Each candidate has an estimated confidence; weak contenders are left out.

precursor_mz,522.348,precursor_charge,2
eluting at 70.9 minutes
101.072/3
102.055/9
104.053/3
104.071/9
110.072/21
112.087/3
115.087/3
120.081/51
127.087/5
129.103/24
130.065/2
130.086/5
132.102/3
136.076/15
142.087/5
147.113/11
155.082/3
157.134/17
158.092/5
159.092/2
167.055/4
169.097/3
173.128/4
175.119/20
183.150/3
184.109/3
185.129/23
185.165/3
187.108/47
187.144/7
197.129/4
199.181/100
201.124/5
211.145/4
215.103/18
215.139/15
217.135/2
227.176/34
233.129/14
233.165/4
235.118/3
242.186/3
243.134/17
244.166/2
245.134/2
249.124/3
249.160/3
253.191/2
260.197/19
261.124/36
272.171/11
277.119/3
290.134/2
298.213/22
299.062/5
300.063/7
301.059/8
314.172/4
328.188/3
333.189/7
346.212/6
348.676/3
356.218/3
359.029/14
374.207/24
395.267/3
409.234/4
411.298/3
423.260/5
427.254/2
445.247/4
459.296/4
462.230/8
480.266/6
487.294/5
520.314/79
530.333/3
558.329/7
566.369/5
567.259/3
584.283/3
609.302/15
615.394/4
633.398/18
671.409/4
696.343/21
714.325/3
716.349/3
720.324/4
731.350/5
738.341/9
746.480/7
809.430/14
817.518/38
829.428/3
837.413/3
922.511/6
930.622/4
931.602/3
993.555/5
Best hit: IIAILPYIK [99%]
Modified residues: none
Elemental formula: C53H90N10O11
Calculated mass: 1042.6791 Da
Matched intensity: 40%
Bonds covered: 7 of 8
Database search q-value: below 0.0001
From protein: DNA-directed RNA polymerase II subunit RPB2 (Polr2B, P08266)
Taxon: Drosophila melanogaster
Stretches of unproven order: none
Peak labels:
y1-H2O 129.103
y1-NH3 130.086
imm Y 136.076
y1 147.113
a2 199.181
b2 227.176
y2-H2O 242.186
y2 260.197
b3 298.213
int(LPY) 374.207
int(AILP) 395.267
b4 411.298
y3 423.260
int(ILPY) 487.294
y4 520.314
y5 633.398
y6 746.480
y7 817.518

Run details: Sampled organism(s): Drosophila melanogaster. Proteolysis was carried out with trypsin. Fragment spectra were generated by HCD and measured on Q Exactive.